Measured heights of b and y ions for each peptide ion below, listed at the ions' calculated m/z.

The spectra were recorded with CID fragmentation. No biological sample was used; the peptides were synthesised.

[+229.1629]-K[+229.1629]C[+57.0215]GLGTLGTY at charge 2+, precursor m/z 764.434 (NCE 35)
283.129 = 2 = y2
487.797 = 20 = b5++
538.320 = 94 = b6++
587.428 = 12 = b1
594.862 = 45 = b7++
623.373 = 48 = b8++
673.897 = 100 = b9++
724.388 = 3 = y7
747.459 = 4 = b2
804.480 = 4 = b3
917.564 = 12 = b4
941.440 = 2 = y9
974.586 = 7 = b5
1075.633 = 9 = b6
1188.718 = 5 = b7
1245.739 = 3 = b8

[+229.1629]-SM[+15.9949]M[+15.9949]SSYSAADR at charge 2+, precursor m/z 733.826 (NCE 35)
290.146 = 6 = y2
317.202 = 9 = b1
361.183 = 6 = y3
432.220 = 11 = y4
464.238 = 8 = b2
502.211 = 8 = y9++
519.252 = 11 = y5
611.273 = 6 = b3
682.315 = 6 = y6
698.305 = 6 = b4
769.348 = 12 = y7
785.337 = 8 = b5
856.380 = 12 = y8
948.400 = 14 = b6
1003.415 = 6 = y9
1035.432 = 9 = b7
1106.470 = 14 = b8
1150.450 = 5 = y10
1177.507 = 9 = b9
1292.534 = 100 = b10

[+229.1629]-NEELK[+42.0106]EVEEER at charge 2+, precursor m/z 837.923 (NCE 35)
304.162 = 34 = y2
331.161 = 1 = y5++
344.213 = 17 = b1
433.204 = 26 = y3
443.248 = 8 = b5++
473.256 = 30 = b2
507.769 = 1 = b6++
557.303 = 3 = b7++
562.247 = 11 = y4
601.799 = 3 = y9++
602.298 = 47 = b3
661.315 = 57 = y5
666.320 = 7 = y10++
686.346 = 2 = b9++
715.382 = 42 = b4
750.867 = 31 = b10++
790.358 = 20 = y6
885.488 = 54 = b5
960.463 = 32 = y7
1014.531 = 100 = b6
1073.547 = 50 = y8
1113.599 = 47 = b7
1202.590 = 37 = y9
1242.641 = 48 = b8
1331.633 = 20 = y10
1371.684 = 43 = b9
1500.727 = 39 = b10

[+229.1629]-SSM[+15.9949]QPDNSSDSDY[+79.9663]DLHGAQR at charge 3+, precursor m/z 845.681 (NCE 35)
284.651 = 6 = y5++
303.178 = 4 = y2
317.202 = 7 = b1
341.193 = 12 = y6++
374.215 = 12 = y3
398.707 = 4 = y7++
404.234 = 2 = b2
431.236 = 75 = y4
520.221 = 40 = y8++
551.270 = 14 = b3
568.295 = 64 = y5
577.735 = 12 = y9++
621.251 = 100 = y10++
678.764 = 22 = y11++
679.328 = 85 = b4
681.379 = 28 = y6
722.280 = 35 = y12++
765.796 = 44 = y13++
796.406 = 83 = y7
822.818 = 98 = y14++
880.331 = 5 = y15++
891.408 = 55 = b6
928.858 = 39 = y16++
992.887 = 2 = y17++
1005.451 = 30 = b7
1039.436 = 30 = y8
1052.904 = 61 = b16++
1066.405 = 1 = y18++
1081.415 = 19 = b17++
1092.483 = 20 = b8
1109.921 = 4 = y19++
1116.933 = 14 = b18++
1154.463 = 19 = y9
1179.515 = 15 = b9
1180.962 = 28 = b19++
1241.495 = 15 = y10
1294.542 = 39 = b10
1356.522 = 15 = y11
1381.574 = 6 = b11
1443.554 = 12 = y12
1496.601 = 11 = b12
1530.586 = 5 = y13
1739.630 = 2 = b13
1854.657 = 8 = b14
1967.741 = 6 = b15

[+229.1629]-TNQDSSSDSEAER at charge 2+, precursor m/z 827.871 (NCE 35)
375.199 = 12 = y3
445.261 = 10 = b2
504.241 = 2 = y4
573.319 = 8 = b3
591.273 = 100 = y5
688.346 = 79 = b4
706.300 = 5 = y6
775.378 = 11 = b5
793.332 = 5 = y7
880.364 = 10 = y8
949.442 = 8 = b7
967.396 = 69 = y9
1064.469 = 70 = b8
1082.423 = 6 = y10
1210.482 = 5 = y11
1280.544 = 15 = b10
1351.581 = 2 = b11
1480.624 = 13 = b12

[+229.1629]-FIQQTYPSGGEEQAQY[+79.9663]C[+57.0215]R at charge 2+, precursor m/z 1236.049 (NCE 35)
377.239 = 6 = b1
490.323 = 14 = b2
578.179 = 10 = y3
618.381 = 23 = b3
706.238 = 3 = y4
746.440 = 31 = b4
777.275 = 13 = y5
812.809 = 1 = y13++
847.488 = 41 = b5
863.332 = 2 = y14++
905.334 = 1 = y6
991.391 = 5 = y16++
1010.551 = 97 = b6
1034.376 = 8 = y7
1047.933 = 3 = y17++
1107.604 = 3 = b7
1163.419 = 5 = y8
1194.636 = 16 = b8
1220.440 = 7 = y9
1251.657 = 3 = b9
1277.462 = 13 = y10
1308.679 = 5 = b10
1364.494 = 28 = y11
1437.721 = 19 = b11
1461.546 = 100 = y12
1566.764 = 14 = b12
1624.610 = 13 = y13
1694.822 = 10 = b13
1725.657 = 11 = y14
1765.859 = 7 = b14
1893.918 = 8 = b15

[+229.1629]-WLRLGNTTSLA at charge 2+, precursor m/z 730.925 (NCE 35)
391.219 = 1 = y4
416.250 = 8 = b1
428.274 = 3 = b5++
485.295 = 6 = b6++
492.266 = 1 = y5
523.304 = 2 = y10++
529.334 = 10 = b2
535.819 = 11 = b7++
586.343 = 21 = b8++
606.309 = 2 = y6
629.859 = 81 = b9++
663.331 = 9 = y7
685.435 = 18 = b3
686.401 = 100 = b10++
776.415 = 2 = y8
798.519 = 5 = b4
855.540 = 5 = b5
932.516 = 10 = y9
969.583 = 3 = b6
1045.600 = 20 = y10
1070.631 = 3 = b7
1171.678 = 5 = b8
1258.711 = 7 = b9

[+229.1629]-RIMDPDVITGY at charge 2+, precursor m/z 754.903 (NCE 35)
239.103 = 2 = y2
340.150 = 5 = y3
386.271 = 2 = b1
421.741 = 3 = b5++
453.234 = 3 = y4
479.255 = 53 = b6++
499.355 = 2 = b2
528.789 = 23 = b7++
552.303 = 2 = y5
585.331 = 34 = b8++
630.396 = 3 = b3
635.855 = 23 = b9++
664.366 = 34 = b10++
745.423 = 100 = b4
764.383 = 24 = y7
879.409 = 1 = y8
957.503 = 12 = b6
1056.571 = 14 = b7
1169.655 = 18 = b8
1270.703 = 1 = b9
1327.724 = 1 = b10

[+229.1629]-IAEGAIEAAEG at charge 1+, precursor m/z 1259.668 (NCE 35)
414.291 = 8 = b2
543.334 = 22 = b3
600.355 = 26 = b4
671.393 = 62 = b5
784.477 = 59 = b6
913.519 = 100 = b7
984.556 = 90 = b8
1055.593 = 76 = b9
1184.636 = 86 = b10

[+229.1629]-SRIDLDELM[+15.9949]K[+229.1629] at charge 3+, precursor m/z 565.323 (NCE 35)
351.211 = 58 = b4++
376.276 = 17 = y1
465.266 = 100 = b6++
473.303 = 8 = b2
523.311 = 17 = y2
529.788 = 25 = b7++
586.387 = 17 = b3
636.395 = 8 = y3
701.414 = 25 = b4
765.438 = 25 = y4
929.525 = 8 = b6
993.549 = 8 = y6

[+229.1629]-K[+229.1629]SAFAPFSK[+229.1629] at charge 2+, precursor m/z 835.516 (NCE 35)
376.276 = 15 = y1
446.786 = 2 = b4++
463.308 = 17 = y2
482.305 = 1 = b5++
530.831 = 2 = b6++
587.428 = 34 = b1
610.376 = 6 = y3
647.882 = 3 = b8++
674.460 = 9 = b2
707.429 = 100 = y4
745.497 = 18 = b3
778.466 = 30 = y5
892.566 = 36 = b4
925.534 = 20 = y6
963.603 = 66 = b5
996.572 = 12 = y7
1083.604 = 39 = y8
1207.724 = 14 = b7
1294.756 = 11 = b8

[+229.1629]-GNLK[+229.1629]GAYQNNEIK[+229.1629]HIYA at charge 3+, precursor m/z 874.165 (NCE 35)
436.292 = 5 = b4++
464.803 = 5 = b5++
487.305 = 5 = y6++
500.321 = 19 = b6++
503.261 = 10 = y4
581.853 = 19 = b7++
608.848 = 10 = y8++
645.882 = 24 = b8++
702.904 = 29 = b9++
729.899 = 5 = y10++
759.925 = 43 = b10++
811.430 = 10 = y11++
824.446 = 100 = b11++
846.949 = 5 = y12++
860.519 = 19 = y5
880.988 = 14 = b12++
973.603 = 24 = y6
999.635 = 10 = b6
1054.089 = 5 = y14++
1059.617 = 67 = b13++
1102.646 = 10 = y7
1110.631 = 5 = y15++
1128.147 = 10 = b14++
1162.698 = 5 = b7
1216.689 = 10 = y8
1290.757 = 5 = b8
1330.732 = 5 = y9